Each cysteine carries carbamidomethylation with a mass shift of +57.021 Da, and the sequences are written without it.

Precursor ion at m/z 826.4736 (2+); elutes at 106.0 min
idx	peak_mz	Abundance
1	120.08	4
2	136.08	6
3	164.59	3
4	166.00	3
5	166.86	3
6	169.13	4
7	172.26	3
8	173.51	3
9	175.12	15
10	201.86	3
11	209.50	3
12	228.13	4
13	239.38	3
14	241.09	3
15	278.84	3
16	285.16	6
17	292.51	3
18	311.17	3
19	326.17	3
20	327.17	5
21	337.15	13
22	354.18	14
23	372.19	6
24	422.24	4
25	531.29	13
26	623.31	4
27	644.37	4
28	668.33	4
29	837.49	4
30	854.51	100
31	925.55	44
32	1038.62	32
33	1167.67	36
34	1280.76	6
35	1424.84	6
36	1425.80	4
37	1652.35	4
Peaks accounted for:
175.12	y1
531.29	y5
644.37	y6
854.51	y8
925.55	y9
1038.62	y10
1167.67	y11
1280.76	y12
228.13	b2
285.16	b3
372.19	b4
354.18	b4-18
Best hit: LNGSIELAPLIGLADR, probability 0.99
Mods: none
Matched intensity: 73%
Bonds covered: 10 of 15
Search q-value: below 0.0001
Protein's organism: Bacillus subtilis

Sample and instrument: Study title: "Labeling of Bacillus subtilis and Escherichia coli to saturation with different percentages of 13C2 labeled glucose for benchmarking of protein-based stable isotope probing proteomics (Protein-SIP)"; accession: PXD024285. The study's record names Escherichia coli and Bacillus subtilis subsp. subtilis 6051-HGW. The sample: strain: ATCC 6051; material: cells; medium: Bacillus minimal medium with glucose; treatment: glucose-2-13C labeling; dose: 0% 13C2 glucose (natural abundance). The sample was digested using trypsin. Fragmentation was carried out by HCD, with Q Exactive Plus as the instrument.